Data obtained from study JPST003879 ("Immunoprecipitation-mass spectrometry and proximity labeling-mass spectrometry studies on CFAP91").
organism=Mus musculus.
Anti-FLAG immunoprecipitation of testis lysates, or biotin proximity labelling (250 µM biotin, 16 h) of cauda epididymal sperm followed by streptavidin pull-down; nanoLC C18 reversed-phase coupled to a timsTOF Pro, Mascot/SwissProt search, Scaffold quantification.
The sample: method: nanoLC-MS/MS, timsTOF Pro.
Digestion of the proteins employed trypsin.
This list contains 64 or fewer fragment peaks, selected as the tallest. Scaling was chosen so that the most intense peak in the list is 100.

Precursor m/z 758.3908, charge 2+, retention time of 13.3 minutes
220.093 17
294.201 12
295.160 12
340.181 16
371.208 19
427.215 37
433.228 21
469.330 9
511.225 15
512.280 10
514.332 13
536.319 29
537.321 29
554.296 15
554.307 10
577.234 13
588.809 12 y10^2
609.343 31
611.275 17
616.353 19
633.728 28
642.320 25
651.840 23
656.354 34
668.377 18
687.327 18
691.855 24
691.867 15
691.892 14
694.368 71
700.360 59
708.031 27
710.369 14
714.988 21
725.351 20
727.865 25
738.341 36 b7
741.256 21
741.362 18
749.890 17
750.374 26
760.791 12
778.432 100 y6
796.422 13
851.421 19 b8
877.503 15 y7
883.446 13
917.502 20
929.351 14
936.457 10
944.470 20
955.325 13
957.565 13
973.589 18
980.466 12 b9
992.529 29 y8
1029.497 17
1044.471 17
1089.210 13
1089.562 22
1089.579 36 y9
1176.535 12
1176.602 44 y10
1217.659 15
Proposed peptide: [Carbamidomethyl]-APNSPDVLEIEFK - moderate